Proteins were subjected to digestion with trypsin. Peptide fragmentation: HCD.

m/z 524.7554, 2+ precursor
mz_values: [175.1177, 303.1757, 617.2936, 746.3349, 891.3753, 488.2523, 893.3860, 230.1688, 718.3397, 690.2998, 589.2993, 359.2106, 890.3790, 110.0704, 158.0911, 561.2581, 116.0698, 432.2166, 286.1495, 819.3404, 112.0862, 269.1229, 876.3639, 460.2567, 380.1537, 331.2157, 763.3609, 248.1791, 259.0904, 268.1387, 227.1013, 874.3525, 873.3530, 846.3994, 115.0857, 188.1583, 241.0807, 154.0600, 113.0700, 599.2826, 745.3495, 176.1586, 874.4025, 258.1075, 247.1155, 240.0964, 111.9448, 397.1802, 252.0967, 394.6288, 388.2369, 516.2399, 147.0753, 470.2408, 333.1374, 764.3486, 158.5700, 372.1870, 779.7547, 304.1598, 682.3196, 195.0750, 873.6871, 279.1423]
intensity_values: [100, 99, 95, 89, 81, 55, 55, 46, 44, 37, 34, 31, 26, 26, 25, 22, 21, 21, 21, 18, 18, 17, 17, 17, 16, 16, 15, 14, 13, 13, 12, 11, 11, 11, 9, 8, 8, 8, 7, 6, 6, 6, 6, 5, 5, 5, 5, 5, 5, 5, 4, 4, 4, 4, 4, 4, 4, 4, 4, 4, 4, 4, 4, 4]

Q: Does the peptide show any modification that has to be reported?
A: Yes. What should be reported: a TMT 6/10/11-plex tag on the N-terminus.

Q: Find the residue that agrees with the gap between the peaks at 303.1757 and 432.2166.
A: Gap of 129.0409 observed, consistent with residue mass 129.0426 for glutamate (E).

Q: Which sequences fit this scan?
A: (tmt)-EEEEGAR
Estimated probability: 90%

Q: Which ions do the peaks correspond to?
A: 175.1177 [y(1)], 303.1757 [y(3)], 617.2936 [b(3)], 746.3349 [b(4)], 488.2523 [b(2)], 230.1688 [cleaved tag], 718.3397 [a(4)], 690.2998 [y(6)], 589.2993 [a(3)], 359.2106 [b(1)], 158.0911 [y(1)-17], 561.2581 [y(5)], 432.2166 [y(4)], 286.1495 [y(3)-17], 112.0862 [imm. R-17], 460.2567 [a(2)], 331.2157 [a(1)], 259.0904 [EE internal], 241.0807 [EE-18 internal], 599.2826 [b(3)-18], 258.1075 [EGA internal], 240.0964 [EGA-18 internal], 516.2399 [prec-17^2], 470.2408 [b(2)-18]